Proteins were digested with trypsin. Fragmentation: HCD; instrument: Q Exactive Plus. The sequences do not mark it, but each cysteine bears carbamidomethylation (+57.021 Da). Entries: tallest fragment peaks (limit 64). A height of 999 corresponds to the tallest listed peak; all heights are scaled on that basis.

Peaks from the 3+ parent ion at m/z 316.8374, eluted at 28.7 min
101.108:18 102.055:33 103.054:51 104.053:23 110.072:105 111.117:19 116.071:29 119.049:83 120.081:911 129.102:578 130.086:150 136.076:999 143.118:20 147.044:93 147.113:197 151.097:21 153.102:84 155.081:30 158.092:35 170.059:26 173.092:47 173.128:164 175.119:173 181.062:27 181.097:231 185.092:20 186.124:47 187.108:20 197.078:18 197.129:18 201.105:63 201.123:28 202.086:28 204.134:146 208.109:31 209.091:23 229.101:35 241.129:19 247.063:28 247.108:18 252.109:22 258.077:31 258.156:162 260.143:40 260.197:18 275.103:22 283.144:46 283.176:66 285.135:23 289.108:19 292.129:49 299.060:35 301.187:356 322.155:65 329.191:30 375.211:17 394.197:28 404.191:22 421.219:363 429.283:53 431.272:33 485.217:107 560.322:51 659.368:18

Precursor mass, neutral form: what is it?
947.490 Da, found by subtracting 1.00728 from the m/z and multiplying the difference by 3.

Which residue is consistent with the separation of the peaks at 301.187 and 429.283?
The match is lysine (K): gap 128.096, residue mass 128.095.

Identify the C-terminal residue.
Lysine [K].

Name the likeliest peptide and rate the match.
- YQPMKPGK (0.99)

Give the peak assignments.
- 101.108: immonium K
- 104.053: immonium M
- 129.102: y1-H2O
- 130.086: y1-NH3
- 136.076: immonium Y
- 147.113: y1
- 151.097: y3 2+
- 186.124: y2-H2O
- 187.108: y2-NH3
- 204.134: y2
- 275.103: b2-NH3
- 283.176: y3-H2O
- 292.129: b2
- 301.187: y3
- 329.191: y6 2+
- 429.283: y4
- 560.322: y5

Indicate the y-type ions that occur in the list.
y1, y2, y3, y4, y5 and y6.